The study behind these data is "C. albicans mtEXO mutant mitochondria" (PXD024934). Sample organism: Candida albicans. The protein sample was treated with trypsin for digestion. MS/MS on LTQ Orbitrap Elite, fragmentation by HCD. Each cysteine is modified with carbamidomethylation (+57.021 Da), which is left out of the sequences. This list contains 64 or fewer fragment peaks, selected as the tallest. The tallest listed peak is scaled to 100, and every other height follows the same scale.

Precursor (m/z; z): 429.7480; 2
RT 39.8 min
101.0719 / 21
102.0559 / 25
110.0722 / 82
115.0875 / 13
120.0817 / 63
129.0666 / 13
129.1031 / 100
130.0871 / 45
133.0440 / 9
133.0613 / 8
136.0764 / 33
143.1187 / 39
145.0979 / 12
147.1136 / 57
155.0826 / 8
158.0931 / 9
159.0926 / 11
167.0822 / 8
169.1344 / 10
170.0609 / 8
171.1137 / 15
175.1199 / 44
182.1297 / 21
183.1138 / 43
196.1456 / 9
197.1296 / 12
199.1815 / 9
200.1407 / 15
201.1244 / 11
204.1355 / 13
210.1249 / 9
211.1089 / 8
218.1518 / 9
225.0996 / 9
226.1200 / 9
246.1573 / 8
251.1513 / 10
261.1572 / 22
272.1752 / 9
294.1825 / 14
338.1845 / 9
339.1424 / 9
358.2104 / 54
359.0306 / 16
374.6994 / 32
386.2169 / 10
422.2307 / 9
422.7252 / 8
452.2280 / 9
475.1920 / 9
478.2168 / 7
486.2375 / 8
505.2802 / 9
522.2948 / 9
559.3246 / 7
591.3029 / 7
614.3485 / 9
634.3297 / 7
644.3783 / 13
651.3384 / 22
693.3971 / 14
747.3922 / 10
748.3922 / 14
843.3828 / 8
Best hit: NSHLLFK [probable, 95%]
Chemical formula: C40H63N11O10
Theoretical neutral mass: 857.4759 Da
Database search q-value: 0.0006
Protein match: Protein SDS23 (SDS24, Q5A744)
Organism: Candida albicans
Residues whose order the peaks leave open: N1-H3
Explained peaks: Imm-H = 110.07; Imm-F = 120.08; y1-H2O = 129.10; y1-NH3 = 130.09; y1 = 147.11; y2 = 294.18; internal SHL = 338.18; b3 = 339.14; b4 = 452.23